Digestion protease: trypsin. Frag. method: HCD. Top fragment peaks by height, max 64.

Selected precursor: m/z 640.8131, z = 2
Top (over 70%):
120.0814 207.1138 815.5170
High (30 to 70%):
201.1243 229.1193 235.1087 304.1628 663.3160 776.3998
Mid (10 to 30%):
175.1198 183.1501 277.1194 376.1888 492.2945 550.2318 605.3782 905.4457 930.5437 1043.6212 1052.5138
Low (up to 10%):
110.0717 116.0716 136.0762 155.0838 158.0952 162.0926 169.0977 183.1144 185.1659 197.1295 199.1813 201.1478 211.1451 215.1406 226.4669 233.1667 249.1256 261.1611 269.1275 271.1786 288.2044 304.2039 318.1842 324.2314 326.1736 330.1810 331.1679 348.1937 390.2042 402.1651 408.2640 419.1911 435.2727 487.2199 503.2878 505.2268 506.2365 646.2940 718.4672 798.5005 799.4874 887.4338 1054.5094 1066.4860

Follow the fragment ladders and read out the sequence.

The precursor, m/z 640.8131 with charge state 2+, has neutral mass 1279.612 Da.

The y ladder begins at 19.018 (water plus a proton) and is read from the C-terminus:
y1 175.1198: +156.1020 = R
y2 304.1628: +129.0430 = E
y3 419.1911: +115.0283 = D
y4 550.2318: +131.0407 = M
y5 663.3160: +113.0842 = L/I
y6 776.3998: +113.0838 = L/I
y7 905.4457: +129.0459 = E
y8 1052.5138: +147.0681 = F
Last y -> MH+ (whole peptide): 228.11 = a gap consistent with D + L/I, or E + V, or M + P, or N + N

Series: b; read from: N-terminus; start: a proton (1.007):
b2 229.1193: +228.1120 = a gap consistent with D + L/I, or E + V, or M + P
b3 376.1888: +147.0695 = F
b4 505.2268: +129.0380 = E

From these steps alone: <gap 228.1120>FELLMDER. L stands for leucine or isoleucine, which have the same mass.

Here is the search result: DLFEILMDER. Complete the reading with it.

228.1120: DL, 228.111 by calculation
Its calculated mass is 1279.612 Da, and the precursor gives 1279.612.

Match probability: 0.99
Explained peaks:
120.0814 imm F
201.1243 a2
304.1628 y2
663.3160 y5
229.1193 b2
776.3998 y6
905.4457 y7
277.1194 FE internal
175.1198 y1
1052.5138 y8
550.2318 y4
376.1888 b3
249.1256 FE-CO internal
419.1911 y3
505.2268 b4
233.1667 LF-CO internal
887.4338 y7-H2O
390.2042 LFE internal
348.1937 a3
646.2940 y5-NH3
503.2878 LFEI internal
261.1611 LF internal
402.1651 y3-NH3
487.2199 b4-H2O
158.0952 y1-NH3
Probable second peptide in the scan: SFIDPIIGFLR, 2+, precursor 639.37. Ions: b2 235.1087, y2 288.2044, y3 435.2727, y4 492.2945, y5 605.3782, y6 718.4672, y7 815.5170, y8 930.5437